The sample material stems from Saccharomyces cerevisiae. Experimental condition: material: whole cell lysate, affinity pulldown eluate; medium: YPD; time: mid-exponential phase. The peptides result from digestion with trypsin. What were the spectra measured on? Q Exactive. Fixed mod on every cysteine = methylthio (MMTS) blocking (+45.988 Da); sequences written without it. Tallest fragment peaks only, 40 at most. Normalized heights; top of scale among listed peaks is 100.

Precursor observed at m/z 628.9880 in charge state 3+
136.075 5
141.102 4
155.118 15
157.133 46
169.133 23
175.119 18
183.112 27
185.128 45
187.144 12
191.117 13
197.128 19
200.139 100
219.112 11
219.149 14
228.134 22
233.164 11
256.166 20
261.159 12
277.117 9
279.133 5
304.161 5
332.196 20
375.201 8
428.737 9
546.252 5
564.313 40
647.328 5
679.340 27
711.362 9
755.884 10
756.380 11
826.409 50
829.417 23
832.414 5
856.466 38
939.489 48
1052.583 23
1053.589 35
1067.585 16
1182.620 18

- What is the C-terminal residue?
  R (arginine).

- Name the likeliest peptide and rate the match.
  NLFAEQDKLFDFIER [0.99]

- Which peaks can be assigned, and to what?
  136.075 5 ?
141.102 4 ?
155.118 15 ?
157.133 46 ?
169.133 23 ?
175.119 18 y1
183.112 27 ?
185.128 45 ?
187.144 12 ?
191.117 13 internal-FA-CO
197.128 19 ?
200.139 100 a2
219.112 11 internal-FA
219.149 14 ?
228.134 22 b2
233.164 11 internal-LF-CO
256.166 20 ?
261.159 12 internal-LF
277.117 9 ?
279.133 5 ?
304.161 5 y2
332.196 20 internal-LFA
375.201 8 b3
428.737 9 ?
546.252 5 ?
564.313 40 y4
647.328 5 y10-NH3(2+)
679.340 27 y5
711.362 9 y11-H2O(2+)
755.884 10 y12(2+)
756.380 11 y12(2+)+i
826.409 50 y6
829.417 23 y13(2+)
832.414 5 ?
856.466 38 ?
939.489 48 y7
1052.583 23 ?
1053.589 35 ?
1067.585 16 y8
1182.620 18 y9

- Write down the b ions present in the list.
  b2 and b3.

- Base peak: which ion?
  Peak m/z 200.139 -> a2: the first 2 residues (NL), charge 1+, minus CO.

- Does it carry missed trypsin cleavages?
  1, located after K8.